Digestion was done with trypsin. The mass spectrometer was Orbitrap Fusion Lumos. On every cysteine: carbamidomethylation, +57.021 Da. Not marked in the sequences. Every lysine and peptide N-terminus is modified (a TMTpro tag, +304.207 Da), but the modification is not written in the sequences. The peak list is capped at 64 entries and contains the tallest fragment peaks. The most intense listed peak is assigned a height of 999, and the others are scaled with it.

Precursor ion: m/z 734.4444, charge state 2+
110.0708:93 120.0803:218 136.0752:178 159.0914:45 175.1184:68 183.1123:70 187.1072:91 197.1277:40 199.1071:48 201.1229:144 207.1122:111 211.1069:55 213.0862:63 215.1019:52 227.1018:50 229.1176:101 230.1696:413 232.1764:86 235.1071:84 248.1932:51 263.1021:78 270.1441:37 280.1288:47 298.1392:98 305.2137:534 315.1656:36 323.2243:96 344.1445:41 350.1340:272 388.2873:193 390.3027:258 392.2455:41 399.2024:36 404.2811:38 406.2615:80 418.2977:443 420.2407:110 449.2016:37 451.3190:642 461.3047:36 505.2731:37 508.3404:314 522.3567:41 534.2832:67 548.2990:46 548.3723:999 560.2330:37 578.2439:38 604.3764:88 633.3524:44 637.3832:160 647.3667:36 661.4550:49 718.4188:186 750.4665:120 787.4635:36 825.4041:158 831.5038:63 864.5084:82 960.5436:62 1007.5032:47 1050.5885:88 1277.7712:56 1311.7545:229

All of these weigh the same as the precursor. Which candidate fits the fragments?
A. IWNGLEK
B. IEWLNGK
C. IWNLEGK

Candidate C. b and y ion matches: 7 for A, 5 for B and 11 for C.

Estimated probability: 0.99
Peak identities: 451.32 [y1] | 305.21 [tag ion] | 418.30 [b1] | 508.34 [y2] | 390.30 [a1] | 718.42 [b3] | 637.38 [y3] | 750.47 [y4] | 604.38 [b2] | 1050.59 [y6] | 864.51 [y5] | 831.50 [b4] | 960.54 [b5] | 159.09 [W immonium]